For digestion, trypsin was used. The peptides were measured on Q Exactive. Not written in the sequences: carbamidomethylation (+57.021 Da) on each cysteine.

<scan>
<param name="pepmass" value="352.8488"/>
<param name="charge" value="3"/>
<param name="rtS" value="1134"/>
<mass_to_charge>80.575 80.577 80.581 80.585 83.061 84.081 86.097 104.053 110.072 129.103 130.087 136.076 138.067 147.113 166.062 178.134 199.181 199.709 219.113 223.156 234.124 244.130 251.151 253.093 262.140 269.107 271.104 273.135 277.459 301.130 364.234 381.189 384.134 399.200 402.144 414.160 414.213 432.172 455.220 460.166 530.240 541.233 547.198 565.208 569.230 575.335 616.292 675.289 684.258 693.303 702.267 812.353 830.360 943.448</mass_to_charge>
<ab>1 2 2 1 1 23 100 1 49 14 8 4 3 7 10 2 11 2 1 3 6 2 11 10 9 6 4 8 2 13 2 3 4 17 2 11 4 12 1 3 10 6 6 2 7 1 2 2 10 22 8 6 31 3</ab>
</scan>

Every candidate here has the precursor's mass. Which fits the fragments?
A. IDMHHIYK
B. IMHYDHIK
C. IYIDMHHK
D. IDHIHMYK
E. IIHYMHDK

Final answer: E, IIHYMHDK. Ion types: b and y; matched: 2 for A, 3 for B, 2 for C, 2 for D and 8 for E.

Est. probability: 0.99
Peak annotations: 86.097 is Imm-L/I, 110.072 is Imm-H, 830.360 is y_6, 84.081 is Imm-K-NH3, 693.303 is y_5, 399.200 is y_3, 129.103 is y_1-H2O, 301.130 is HY internal, 432.172 is HYM internal, 199.181 is a_2, 251.151 is IH internal, 253.093 is HD internal, 530.240 is y_4, 262.140 is y_2, 130.087 is y_1-NH3, 273.135 is HY-CO internal, 147.113 is y_1, 569.230 is HYMH internal, 269.107 is MH internal, 547.198 is YMHD internal, 812.353 is y_6-H2O, 136.076 is Imm-Y, 414.213 is IHY internal, 384.134 is MHD internal, 223.156 is IH-CO internal, 381.189 is y_3-H2O, 943.448 is y_7, 364.234 is b_3, 675.289 is y_5-H2O, 277.459 is y_6^3, 244.130 is y_2-H2O, 104.053 is Imm-M